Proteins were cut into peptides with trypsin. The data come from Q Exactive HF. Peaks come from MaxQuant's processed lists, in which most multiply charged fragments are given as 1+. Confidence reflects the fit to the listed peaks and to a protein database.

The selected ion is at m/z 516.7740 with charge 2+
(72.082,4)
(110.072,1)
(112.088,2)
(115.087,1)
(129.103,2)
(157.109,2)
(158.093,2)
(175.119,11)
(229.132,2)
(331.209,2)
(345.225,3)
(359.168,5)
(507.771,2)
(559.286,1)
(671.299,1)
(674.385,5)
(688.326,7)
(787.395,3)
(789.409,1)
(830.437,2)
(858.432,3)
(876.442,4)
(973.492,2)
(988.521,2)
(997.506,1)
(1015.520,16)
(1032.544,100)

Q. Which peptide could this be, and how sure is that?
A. RSDTVEVAR
Estimated confidence: 99%
Other candidates: none

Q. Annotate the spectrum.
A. 175.119 = y1, 345.225 = y3, 674.385 = y6, 789.409 = y7, 876.442 = y8, 359.168 = b3, 559.286 = b5, 688.326 = b6, 787.395 = b7, 858.432 = b8, 157.109 = y1-H2O, 158.093 = y1-NH3, 229.132 = y2-NH3, 671.299 = b6-NH3, 830.437 = a8, 507.771 = p-H2O++, 1032.544 = p, 72.082 = immonium V, 112.088 = immonium R-NH3